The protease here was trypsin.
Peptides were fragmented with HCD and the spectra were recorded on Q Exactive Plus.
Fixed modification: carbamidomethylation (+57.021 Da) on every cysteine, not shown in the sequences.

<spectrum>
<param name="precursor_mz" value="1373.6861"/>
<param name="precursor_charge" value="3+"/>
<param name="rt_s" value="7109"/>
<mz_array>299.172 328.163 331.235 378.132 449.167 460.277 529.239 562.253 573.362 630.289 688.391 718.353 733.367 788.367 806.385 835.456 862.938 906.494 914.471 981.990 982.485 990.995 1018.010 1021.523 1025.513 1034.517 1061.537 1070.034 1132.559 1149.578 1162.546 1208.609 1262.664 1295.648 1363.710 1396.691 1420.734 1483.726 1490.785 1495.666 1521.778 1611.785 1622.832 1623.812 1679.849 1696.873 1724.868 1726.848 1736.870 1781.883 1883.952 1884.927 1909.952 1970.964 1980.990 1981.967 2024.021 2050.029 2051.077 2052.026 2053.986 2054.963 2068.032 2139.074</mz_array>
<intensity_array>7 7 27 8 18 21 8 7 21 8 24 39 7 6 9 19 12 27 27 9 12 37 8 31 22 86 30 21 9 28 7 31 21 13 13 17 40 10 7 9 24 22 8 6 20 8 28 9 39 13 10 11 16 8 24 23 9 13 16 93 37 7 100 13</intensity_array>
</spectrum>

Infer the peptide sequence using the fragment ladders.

Precursor m/z = 1373.6861, charge = 3+, neutral mass = 4118.036 Da.

y series, reading in from the C-terminus, initial value water plus a proton (19.018):
y ion 331.235: +312.217 = tentatively R + R
y ion 460.277: +129.042 = E
y ion 573.362: +113.085 = L/I
y ion 688.391: +115.029 = D
y ion 835.456: +147.065 = F
y ion 906.494: +71.038 = A
y ion 1021.523: +115.029 = D
y ion 1149.578: +128.055 = Q
y ion 1262.664: +113.086 = L/I
y ion 1363.710: +101.046 = T
y ion 1420.734: +57.024 = G
y ion 1521.778: +101.044 = T
y ion 1622.832: +101.054 = T
y ion 1679.849: +57.017 = G
y ion 1736.870: +57.021 = G
y ion 1883.952: +147.082 = F
y ion 2068.032: +184.080 = a gap (could be P + S, in either order)
y ion 2139.074: +71.042 = A
Remainder from the last y ion to MH+: 1979.97 = a gap that this step does not resolve

Take a proton (1.007) as the start and read the b series from the N-terminus:
b ion 378.132: +377.125 = a gap that this step does not resolve
b ion 449.167: +71.035 = A
b ion 562.253: +113.086 = L/I
b ion 718.353: +156.100 = R
b ion 914.471: +196.118 = a gap (could be P + V, in either order)
b ion 1061.537: +147.066 = F
b ion 1208.609: +147.072 = F
b ion 1295.648: +87.039 = S
b ion 1396.691: +101.043 = T
b ion 1483.726: +87.035 = S
b ion 1611.785: +128.059 = Q
b ion 1724.868: +113.083 = L/I
b ion 1781.883: +57.015 = G
b ion 1909.952: +128.069 = Q
b ion 1980.990: +71.038 = A
b ion 2052.026: +71.036 = A

Putting the steps together: <gap 377.125>ALR<gap 196.118>FFSTSQLGQAA<gap 184.080>FGGTTGTLQDAFDLE<gap 312.217>. This is not a full sequence. Any L could be I.

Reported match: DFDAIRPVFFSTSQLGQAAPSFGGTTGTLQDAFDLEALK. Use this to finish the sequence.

The gap of 377.125 is DFD, calculated 377.122.
The gap of 196.118 is PV, calculated 196.121.
The gap of 184.080 is PS, calculated 184.085.
The gap of 312.217 is ALK, calculated 312.216.
Peptide mass: 4118.027 Da (calculated).

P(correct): 0.99
What each peak is: y3 +ALK (331.235) | y4 +E (460.277) | y5 +L (573.362) | y6 +D (688.391) | y7 +F (835.456) | y8 +A (906.494) | y9 +D (1021.523) | y10 +Q (1149.578) | y11 +L (1262.664) | y12 +T (1363.710) | y13 +G (1420.734) | y14 +T (1521.778) | y15 +T (1622.832) | y16 +G (1679.849) | y17 +G (1736.870) | y18 +F (1883.952) | y19 +S (1970.964) | y20 +P (2068.032) | y20(2+) (1034.517) | y21 +A (2139.074) | y21(2+) (1070.034) | b3 +DFD (378.132) | b4 +A (449.167) | b5 +I (562.253) | b6 +R (718.353) | b8 +PV (914.471) | b9 +F (1061.537) | b10 +F (1208.609) | b11 +S (1295.648) | b12 +T (1396.691) | b13 +S (1483.726) | b14 +Q (1611.785) | b14(2+) (806.385) | b15 +L (1724.868) | b15(2+) (862.938) | b16 +G (1781.883) | b17 +Q (1909.952) | b18 +A (1980.990) | b18(2+) (990.995) | b19 +A (2052.026) | y10-17 (1132.559) | y20-18 (2050.029) | y20-18(2+) (1025.513) | b13-18(2+) (733.367) | b18-18(2+) (981.990) | b18-17(2+) (982.485) | b19-17(2+) (1018.010) | a15 (1696.873) | a19 (2024.021) | internal QLG (299.172) | internal GQAA (328.163)